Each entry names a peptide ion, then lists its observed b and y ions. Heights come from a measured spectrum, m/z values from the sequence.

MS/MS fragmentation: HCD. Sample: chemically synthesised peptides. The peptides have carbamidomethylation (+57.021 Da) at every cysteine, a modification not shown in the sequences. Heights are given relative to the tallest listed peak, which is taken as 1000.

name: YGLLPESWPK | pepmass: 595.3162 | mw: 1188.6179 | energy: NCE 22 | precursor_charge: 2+
m/e|rel. int.|annotation
147.113|5|y1
221.092|101|b2
244.166|49|y2
334.176|533|b3
372.190|61|y6²⁺
428.732|35|y7²⁺
430.245|9|y3
447.260|239|b4
485.274|21|y8²⁺
513.785|5|y9²⁺
517.277|18|y4
544.313|5|b5
646.320|13|y5
673.356|6|b6
743.372|1000|y6
760.388|5|b7
856.456|172|y7
946.467|14|b8
969.540|43|y8
1026.562|51|y9
1043.520|2|b9

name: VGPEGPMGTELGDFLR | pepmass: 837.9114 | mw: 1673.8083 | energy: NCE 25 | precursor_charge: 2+
m/e|rel. int.|annotation
175.119|27|y1
254.150|21|b3
288.203|12|y2
383.193|96|b4
435.271|54|y3
440.214|85|b5
537.267|6|b6
550.298|13|y4
607.320|62|y5
618.308|43|y11²⁺
646.819|88|y12²⁺
668.307|48|b7
711.340|8|y13²⁺
720.404|50|y6
725.329|19|b8
759.867|1000|y14²⁺
788.377|432|y15²⁺
826.376|16|b9
849.446|50|y7
950.494|55|y8
955.419|15|b10
1007.516|150|y9
1068.503|21|b11
1138.556|27|y10
1235.609|329|y11
1240.551|20|b13
1292.630|326|y12
1421.673|38|y13
1500.704|11|b15
1518.726|7|y14
1575.747|4|y15

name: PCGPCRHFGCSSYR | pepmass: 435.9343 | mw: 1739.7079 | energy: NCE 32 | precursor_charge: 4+
m/e|rel. int.|annotation
175.119|468|y1
258.091|185|b2
289.123|65|b7³⁺
315.112|87|b3
336.642|37|y5²⁺
338.182|419|y2
357.153|185|b9³⁺
364.652|64|b6²⁺
410.497|39|b10³⁺
425.214|697|y3
433.181|1000|b7²⁺
438.687|30|y7²⁺
476.208|196|y11³⁺
495.215|290|y12³⁺
506.716|90|b8²⁺
507.217|136|y8²⁺
512.246|877|y4
535.226|304|b9²⁺
548.559|366|y13³⁺
585.267|109|y9²⁺
615.242|46|b10²⁺
665.282|133|y10²⁺
672.277|382|y5
713.809|305|y11²⁺
728.297|59|b6
729.298|604|y6
742.320|205|y12²⁺
865.356|47|b7
876.367|118|y7
1013.426|32|y8

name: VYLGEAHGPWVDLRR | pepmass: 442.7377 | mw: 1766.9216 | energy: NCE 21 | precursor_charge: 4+
m/e|rel. int.|annotation
175.119|7|y1
222.656|136|y3²⁺
263.139|115|b2
376.223|9|b3
379.209|11|y9³⁺
402.888|19|y10³⁺
433.245|3|b4
445.902|17|y11³⁺
464.909|232|y12³⁺
471.269|7|y7²⁺
499.780|49|y8²⁺
502.604|1000|y13³⁺
556.958|319|y14³⁺
568.310|37|y9²⁺
603.828|35|y10²⁺
633.324|3|b6
662.820|7|b12²⁺
668.349|15|y11²⁺
696.860|122|y12²⁺
753.402|9|y13²⁺

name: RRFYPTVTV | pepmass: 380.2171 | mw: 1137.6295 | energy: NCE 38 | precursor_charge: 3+
m/e|rel. int.|annotation
118.086|1000|y1
157.108|196|b2²⁺
219.134|422|y2
230.643|206|b3²⁺
312.174|755|b4²⁺
313.210|126|b2
360.701|538|b5²⁺
411.224|654|b6²⁺
460.278|71|b3
623.341|114|b4
821.442|85|b6

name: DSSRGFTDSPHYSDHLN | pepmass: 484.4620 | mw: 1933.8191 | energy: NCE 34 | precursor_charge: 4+
m/e|rel. int.|annotation
133.061|1000|y1
203.066|264|b2
223.603|14|b4²⁺
246.145|336|y2
252.114|29|b5²⁺
325.648|20|b6²⁺
374.667|18|y6²⁺
376.172|62|b7²⁺
383.204|108|y3
429.186|38|y11³⁺
443.196|383|y7²⁺
446.199|20|b4
491.723|336|y8²⁺
497.216|84|y13³⁺
498.231|39|y4
535.239|218|y9²⁺
578.261|285|y15³⁺
585.263|153|y5
592.752|206|y10²⁺
594.257|45|b11²⁺
601.596|140|b16³⁺
607.271|164|y16³⁺
643.276|152|y11²⁺
650.289|125|b6
675.789|385|b12²⁺
719.305|239|b13²⁺
745.321|90|y13²⁺
748.326|208|y6
751.337|189|b7
776.819|69|b14²⁺
885.385|85|y7
982.438|38|y8

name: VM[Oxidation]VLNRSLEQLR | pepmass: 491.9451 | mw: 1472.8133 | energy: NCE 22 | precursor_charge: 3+
m/e|rel. int.|annotation
175.119|7|y1
247.111|160|b2
346.180|42|b3
365.207|14|b6²⁺
408.723|9|b7²⁺
416.262|12|y3
451.264|23|y7²⁺
459.264|45|b4
465.266|11|b8²⁺
508.286|68|y8²⁺
529.787|7|b9²⁺
545.304|40|y4
564.828|257|y9²⁺
593.816|4|b10²⁺
614.362|1000|y10²⁺
658.388|6|y5
687.880|301|y11²⁺
745.420|6|y6

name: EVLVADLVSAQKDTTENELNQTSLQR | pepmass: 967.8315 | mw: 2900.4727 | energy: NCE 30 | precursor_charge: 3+
m/e|rel. int.|annotation
175.119|285|y1
229.118|777|b2
303.178|147|y2
342.202|808|b3
416.262|97|y3
441.271|235|b4
503.294|326|y4
512.308|127|b5
604.341|342|y5
627.335|181|b6
732.400|213|y6
740.419|147|b7
846.443|728|y7
888.940|120|y15²⁺
959.527|499|y8
988.488|178|y17²⁺
1032.004|407|y18²⁺
1081.538|338|y19²⁺
1138.080|214|y20²⁺
1195.593|216|y21²⁺
1202.612|199|y10
1231.112|1000|y22²⁺
1280.646|295|y23²⁺
1331.655|145|y11
1337.188|157|y24²⁺
1432.703|152|y12
1648.777|94|y14